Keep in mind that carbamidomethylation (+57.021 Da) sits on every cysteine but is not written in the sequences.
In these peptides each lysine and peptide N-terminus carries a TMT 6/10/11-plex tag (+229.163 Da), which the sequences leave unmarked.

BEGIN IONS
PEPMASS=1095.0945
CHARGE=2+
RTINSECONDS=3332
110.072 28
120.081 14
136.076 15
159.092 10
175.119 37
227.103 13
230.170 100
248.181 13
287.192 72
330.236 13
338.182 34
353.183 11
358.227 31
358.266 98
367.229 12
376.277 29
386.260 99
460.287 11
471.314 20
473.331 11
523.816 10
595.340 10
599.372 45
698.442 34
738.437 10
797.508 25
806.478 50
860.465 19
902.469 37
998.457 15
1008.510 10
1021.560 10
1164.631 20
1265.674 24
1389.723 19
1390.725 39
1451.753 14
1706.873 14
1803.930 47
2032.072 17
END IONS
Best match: GVPPSAWTGSVDILLEYR (confidence 0.99)
Elemental formula: C98[13C]4H158N23[15N]O29; Monoisotopic mass: 2188.1731 Da; Precursor mass error: +0.6 ppm; Intensity explained: 61%; Backbone bonds with an ion: 9 of 17; From protein: Coagulation factor XIII A chain (F13A1, P00488); Residues: 287-304; Taxon: Homo sapiens; Precursor neutral mass: 2188.174 Da; Specificity: one end was not made by the enzyme; Order taken from the database: P4-A6, G9-D12, I13-E16
Marked peaks: 230.170 cleaved tag; 386.260 b(2); 358.266 a(2); 287.192 b(1); 806.478 y(6); 1803.930 y(16); 902.469 y(16)^2; 175.119 y(1); 338.182 y(2); 1265.674 y(11); 1164.631 y(10); 136.076 immonium Y; 1451.753 y(12); 1706.873 y(15); 353.183 PPSA internal; 159.092 immonium W; 738.437 b(6)

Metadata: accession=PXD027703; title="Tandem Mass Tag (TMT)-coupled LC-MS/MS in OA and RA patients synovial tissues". The sample was prepared from Homo sapiens. Sample conditions: run type: fraction series; material: synovial tissue; mixed groups: rheumatoid arthritis pools and osteoarthritis pools; extract: high pH reversed-phase peptide fraction. Protease for the digest: trypsin. Recorded with HCD fragmentation (instrument: Q Exactive).